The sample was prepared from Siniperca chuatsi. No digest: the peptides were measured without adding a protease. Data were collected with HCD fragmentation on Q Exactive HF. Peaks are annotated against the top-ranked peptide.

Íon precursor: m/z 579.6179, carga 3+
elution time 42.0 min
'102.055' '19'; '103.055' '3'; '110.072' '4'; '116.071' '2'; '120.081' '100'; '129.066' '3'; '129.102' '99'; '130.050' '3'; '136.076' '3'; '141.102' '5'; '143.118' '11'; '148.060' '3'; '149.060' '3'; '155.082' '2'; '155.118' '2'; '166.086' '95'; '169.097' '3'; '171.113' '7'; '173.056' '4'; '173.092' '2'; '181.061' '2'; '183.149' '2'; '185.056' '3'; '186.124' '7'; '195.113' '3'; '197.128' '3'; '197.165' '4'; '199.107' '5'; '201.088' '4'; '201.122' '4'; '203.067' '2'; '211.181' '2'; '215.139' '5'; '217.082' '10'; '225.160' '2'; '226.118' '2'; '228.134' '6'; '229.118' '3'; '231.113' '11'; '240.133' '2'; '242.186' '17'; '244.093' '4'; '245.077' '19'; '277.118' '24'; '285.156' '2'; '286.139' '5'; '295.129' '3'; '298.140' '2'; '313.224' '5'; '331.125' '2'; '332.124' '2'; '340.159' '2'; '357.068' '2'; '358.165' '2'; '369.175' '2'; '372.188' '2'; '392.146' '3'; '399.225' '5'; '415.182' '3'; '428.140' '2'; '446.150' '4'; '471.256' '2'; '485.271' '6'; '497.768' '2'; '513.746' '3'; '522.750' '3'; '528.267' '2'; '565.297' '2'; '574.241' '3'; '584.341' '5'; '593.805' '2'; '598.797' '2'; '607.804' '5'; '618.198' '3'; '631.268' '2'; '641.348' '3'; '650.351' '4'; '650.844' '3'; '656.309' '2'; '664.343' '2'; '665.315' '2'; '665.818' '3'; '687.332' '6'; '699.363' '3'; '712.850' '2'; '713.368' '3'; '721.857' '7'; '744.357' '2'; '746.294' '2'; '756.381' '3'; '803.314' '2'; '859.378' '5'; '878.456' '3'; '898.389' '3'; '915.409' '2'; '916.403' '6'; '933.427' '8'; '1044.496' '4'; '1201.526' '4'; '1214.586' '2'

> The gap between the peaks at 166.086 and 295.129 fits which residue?
It works out to 129.043, which fits glutamate (E) (residue mass 129.043).

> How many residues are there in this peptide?
17 residues long.

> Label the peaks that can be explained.
166.086 (y1+ +F), 295.129 (y2+ +E), 878.456 (y8+), 242.186 (b2+ +LK), 313.224 (b3+ +A), 485.271 (b5+ +GD), 687.332 (b7+ +SD), 744.357 (b8+ +G), 859.378 (b9+ +D), 916.403 (b10+ +G), 1044.496 (b11+ +K), 522.750 (b11++), 1214.586 (b13+ +IG), 607.804 (b13++), 664.343 (b14++ +I), 721.857 (b15++ +D), 277.118 (y2-H2O+), 392.146 (y3-H2O+), 225.160 (b2-NH3+), 898.389 (b10-H2O+), 513.746 (b11-H2O++), 598.797 (b13-H2O++), 712.850 (b15-H2O++), 129.066 (int(AG)), 143.118 (int(IG-CO)), 171.113 (int(IG)), 173.056 (int(GD)), 185.056 (int(DS-H2O)), 186.124 (int(GK)), 201.122 (int(ID-CO)), 203.067 (int(DS)), 217.082 (int(DE-CO)), 229.118 (int(ID)), 244.093 (int(AGD)), 245.077 (int(DE)), 286.139 (int(GID)), 331.125 (int(AGDS)), 372.188 (int(KAGD)), 399.225 (int(IGID)), 415.182 (int(GIDE)), 102.055 (imm(E)), 120.081 (imm(F))

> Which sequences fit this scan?
LKAGDSDGDGKIGIDEF
Conf.: 0.99

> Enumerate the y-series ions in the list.
y1, y2 and y8.

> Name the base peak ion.
It is imm(F) at m/z 120.081: the immonium ion of phenylalanine.

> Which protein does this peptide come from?
Parvalbumin (G8GWA3), residues 87 to 103 (not unique: other genes encoding it, 2).

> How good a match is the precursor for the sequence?
A theoretical m/z of 579.6161 puts the error at +3.1 ppm.